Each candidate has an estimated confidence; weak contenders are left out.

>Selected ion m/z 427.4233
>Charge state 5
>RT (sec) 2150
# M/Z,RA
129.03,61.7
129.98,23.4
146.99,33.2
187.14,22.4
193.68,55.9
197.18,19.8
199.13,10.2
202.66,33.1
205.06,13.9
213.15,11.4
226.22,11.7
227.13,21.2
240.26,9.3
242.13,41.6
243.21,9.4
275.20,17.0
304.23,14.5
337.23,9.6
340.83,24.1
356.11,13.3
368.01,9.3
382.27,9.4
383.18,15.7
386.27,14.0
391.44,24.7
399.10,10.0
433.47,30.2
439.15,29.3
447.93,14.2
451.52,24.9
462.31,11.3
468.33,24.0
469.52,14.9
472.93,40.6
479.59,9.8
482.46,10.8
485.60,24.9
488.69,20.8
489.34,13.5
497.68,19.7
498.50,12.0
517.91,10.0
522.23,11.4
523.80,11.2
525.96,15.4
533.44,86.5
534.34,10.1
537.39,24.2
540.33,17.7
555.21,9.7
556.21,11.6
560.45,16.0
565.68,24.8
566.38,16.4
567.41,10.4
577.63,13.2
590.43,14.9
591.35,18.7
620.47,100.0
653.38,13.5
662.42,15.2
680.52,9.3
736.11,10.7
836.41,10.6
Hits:
1) LKPEPDTLC(pam)AEFKADEKK (prob. 0.90)
Chemical formula: C94H153N23O31S; Precursor error: -1.0 ppm; Neutral mass: 2132.080 Da
Peaks accounted for: y1 146.99; y2 275.20; y3++ 202.66; y5 590.43; y7++ 433.47; y9++ 533.44; y10++ 620.47; b2 242.13; b4 468.33; b6++ 340.83; b7++ 391.44; b8++ 447.93; y1-H2O 129.03; y3-H2O 386.27

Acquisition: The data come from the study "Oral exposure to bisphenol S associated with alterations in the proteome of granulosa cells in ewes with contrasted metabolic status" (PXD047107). Derived from Ovis aries. Sample details: strain: Ile-de-France; material: granulosa cells from preovulatory follicles; fraction: gel band 1. Protein cleavage by trypsin. Spectra were acquired on LTQ Orbitrap Velos. Expect fragment mass errors of up to 0.5 m/z.